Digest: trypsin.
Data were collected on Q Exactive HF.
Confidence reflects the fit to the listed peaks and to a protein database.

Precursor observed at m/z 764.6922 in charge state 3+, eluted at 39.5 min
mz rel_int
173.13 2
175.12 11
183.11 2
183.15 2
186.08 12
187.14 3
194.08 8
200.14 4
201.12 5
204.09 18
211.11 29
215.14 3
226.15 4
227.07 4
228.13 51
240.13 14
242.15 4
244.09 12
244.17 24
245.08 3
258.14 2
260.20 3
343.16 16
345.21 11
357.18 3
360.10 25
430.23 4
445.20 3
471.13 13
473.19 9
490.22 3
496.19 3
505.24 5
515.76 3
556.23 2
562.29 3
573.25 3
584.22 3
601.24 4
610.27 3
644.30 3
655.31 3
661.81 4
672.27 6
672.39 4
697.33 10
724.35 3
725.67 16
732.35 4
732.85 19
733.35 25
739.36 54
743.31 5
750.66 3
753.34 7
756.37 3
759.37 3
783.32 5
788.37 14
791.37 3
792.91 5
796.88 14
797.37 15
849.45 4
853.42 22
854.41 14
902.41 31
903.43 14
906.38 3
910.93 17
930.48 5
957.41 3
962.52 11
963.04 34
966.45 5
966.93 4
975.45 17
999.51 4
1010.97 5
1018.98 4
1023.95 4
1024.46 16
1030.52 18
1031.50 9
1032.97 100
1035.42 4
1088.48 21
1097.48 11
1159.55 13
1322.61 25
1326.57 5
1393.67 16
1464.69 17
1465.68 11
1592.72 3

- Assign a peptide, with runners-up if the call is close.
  {"VQDEDLQAAYEKYPHC[Carbamidomethyl]TPK": "very high"}

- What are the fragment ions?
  {"a(2)": 200.14, "b(2)-17": 211.11, "y(2)-18": 226.15, "int DE-18": 227.07, "b(2)": 228.13, "int EK-18": 240.13, "int LQ": 242.15, "int QD": 244.09, "y(2)": 244.17, "int DE": 245.08, "int EK": 258.14, "b(3)": 343.16, "y(3)": 345.21, "int DLQ": 357.18, "int DED": 360.10, "int DEDL": 473.19, "int PHC[Carbamidomethyl]T": 496.19, "y(4)": 505.24, "y(8)^2": 515.76, "y(10)^2": 661.81, "y(11)^2": 697.33, "y(12)-17^2": 724.35, "y(12)^2": 732.85, "y(12)^2+i": 733.35, "y(6)": 739.36, "y(13)-17^2": 788.37, "y(13)^2": 796.88, "y(13)^2+i": 797.37, "y(14)^2": 853.42, "y(7)": 902.41, "y(15)^2": 910.93, "y(16)-18^2": 966.45, "y(16)-17^2": 966.93, "y(16)^2": 975.45, "y(17)-18^2": 1023.95, "y(17)-17^2": 1024.46, "y(8)": 1030.52, "y(17)^2": 1032.97, "y(18)-17^2": 1088.48, "y(9)": 1159.55, "y(10)": 1322.61, "y(11)": 1393.67, "y(12)": 1464.69, "y(13)": 1592.72}

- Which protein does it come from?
  Asparagine synthetase [glutamine-hydrolyzing] (100113652, A0A7M7J4Y6), residues 490 to 508.

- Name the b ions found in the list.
  b2 and b3.

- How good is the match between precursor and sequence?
  That is an error of +0.8 ppm, since the calculated m/z is 764.6916.